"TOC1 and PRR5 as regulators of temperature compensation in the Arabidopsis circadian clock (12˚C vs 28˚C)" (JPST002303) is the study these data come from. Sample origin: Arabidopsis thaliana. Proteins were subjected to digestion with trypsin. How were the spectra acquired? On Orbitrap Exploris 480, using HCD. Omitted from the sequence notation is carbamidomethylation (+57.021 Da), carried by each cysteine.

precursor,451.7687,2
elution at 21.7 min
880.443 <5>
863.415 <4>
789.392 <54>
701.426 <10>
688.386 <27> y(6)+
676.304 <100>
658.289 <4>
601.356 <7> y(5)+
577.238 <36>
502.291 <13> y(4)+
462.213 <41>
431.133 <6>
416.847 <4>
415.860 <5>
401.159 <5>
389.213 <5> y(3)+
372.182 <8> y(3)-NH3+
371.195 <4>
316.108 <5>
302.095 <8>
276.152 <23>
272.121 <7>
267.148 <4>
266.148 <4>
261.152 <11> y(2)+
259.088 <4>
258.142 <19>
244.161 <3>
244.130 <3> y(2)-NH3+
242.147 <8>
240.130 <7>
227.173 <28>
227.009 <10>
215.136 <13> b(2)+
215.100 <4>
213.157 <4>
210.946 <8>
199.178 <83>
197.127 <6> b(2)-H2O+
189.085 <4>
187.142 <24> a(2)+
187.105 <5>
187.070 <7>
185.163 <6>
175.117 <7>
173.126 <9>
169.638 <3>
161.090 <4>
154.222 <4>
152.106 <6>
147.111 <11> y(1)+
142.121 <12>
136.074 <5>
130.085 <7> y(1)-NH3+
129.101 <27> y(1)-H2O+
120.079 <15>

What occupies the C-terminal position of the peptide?
K = lysine.

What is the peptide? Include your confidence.
LTSVLQNK - 0.99
Probable second peptide in the scan: ILVDGEEK, 2+, precursor 451.75. Ions: 227.173 b(2)+, 276.152 y(2)+, 462.213 y(4)+, 577.238 y(5)+, 676.304 y(6)+, 789.392 y(7)+